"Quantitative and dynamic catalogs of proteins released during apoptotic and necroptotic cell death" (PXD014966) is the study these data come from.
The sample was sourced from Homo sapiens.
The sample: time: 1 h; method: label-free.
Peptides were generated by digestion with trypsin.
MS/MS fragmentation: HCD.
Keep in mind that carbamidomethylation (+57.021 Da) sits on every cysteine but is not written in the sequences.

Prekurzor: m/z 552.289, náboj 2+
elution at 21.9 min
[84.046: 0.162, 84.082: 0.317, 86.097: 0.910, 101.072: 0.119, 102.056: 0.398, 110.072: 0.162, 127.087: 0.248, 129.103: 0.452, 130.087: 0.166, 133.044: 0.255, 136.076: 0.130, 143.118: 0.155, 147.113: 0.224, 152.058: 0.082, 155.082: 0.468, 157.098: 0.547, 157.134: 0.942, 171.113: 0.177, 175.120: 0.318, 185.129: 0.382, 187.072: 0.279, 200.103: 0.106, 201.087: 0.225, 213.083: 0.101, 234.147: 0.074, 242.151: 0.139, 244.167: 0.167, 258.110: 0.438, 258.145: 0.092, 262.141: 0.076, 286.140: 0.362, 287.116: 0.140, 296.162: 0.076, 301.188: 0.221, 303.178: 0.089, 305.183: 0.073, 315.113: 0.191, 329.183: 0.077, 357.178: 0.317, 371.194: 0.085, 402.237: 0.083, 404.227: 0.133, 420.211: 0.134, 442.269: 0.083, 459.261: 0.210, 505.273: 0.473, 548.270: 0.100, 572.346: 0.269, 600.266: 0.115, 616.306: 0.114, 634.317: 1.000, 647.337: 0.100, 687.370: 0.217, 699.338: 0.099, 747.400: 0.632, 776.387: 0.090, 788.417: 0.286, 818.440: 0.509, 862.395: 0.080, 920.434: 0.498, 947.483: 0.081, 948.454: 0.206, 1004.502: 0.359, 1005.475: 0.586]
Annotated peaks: immonium E-H2O at 84.05, immonium L/I at 86.10, immonium Q at 101.07, immonium E at 102.06, a2 at 129.10, b2 at 157.10, y1 at 175.12, internal GEA at 258.11, a3 at 258.15, b3 at 286.14, y2 at 303.18, a4 at 329.18, b4 at 357.18, internal GEAI at 371.19, y3 at 404.23, y4 at 505.27, y5-H2O at 616.31, y5 at 634.32, y6 at 747.40, y7 at 818.44, y8 at 947.48, y9 at 1004.50
Proposed peptide: VGEAIETTQR (0.99)
Calculated monoisotopic mass: 1102.5619 Da; Matched intensity: 47%; Bond coverage: 9 of 9; Protein: Ran-binding protein 10 (RANBP10, Q6VN20); Species: Homo sapiens; Precursor neutral mass: 1102.563 Da; Order taken from the database: none